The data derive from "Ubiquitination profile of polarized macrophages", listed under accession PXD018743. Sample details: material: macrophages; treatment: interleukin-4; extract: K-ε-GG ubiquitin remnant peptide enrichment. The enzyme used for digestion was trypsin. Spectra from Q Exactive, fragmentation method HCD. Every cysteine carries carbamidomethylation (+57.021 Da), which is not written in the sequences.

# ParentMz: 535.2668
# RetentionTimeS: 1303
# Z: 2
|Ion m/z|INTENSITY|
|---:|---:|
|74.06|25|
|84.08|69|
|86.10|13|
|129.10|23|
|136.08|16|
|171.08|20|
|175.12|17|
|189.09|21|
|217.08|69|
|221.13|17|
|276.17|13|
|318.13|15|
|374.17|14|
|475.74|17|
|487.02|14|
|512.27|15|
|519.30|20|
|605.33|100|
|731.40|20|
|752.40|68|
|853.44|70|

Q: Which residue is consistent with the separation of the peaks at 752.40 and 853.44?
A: Measured gap 101.04 versus residue mass 101.05: a match to threonine (T).

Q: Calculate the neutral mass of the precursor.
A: First m/z − 1.00728, then × 2: 1068.519 Da.

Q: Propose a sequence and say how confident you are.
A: TDTFSK[GG]TR (confidence 0.99)

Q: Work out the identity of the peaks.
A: 74.06 -> a1 | 175.12 -> y1 | 189.09 -> a2 | 217.08 -> b2 | 276.17 -> y2 | 318.13 -> b3 | 475.74 -> y7-H2O++ | 605.33 -> y4 | 752.40 -> y5 | 853.44 -> y6

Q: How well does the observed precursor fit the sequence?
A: Using the theoretical m/z of 535.2673, one obtains an error of -0.9 ppm.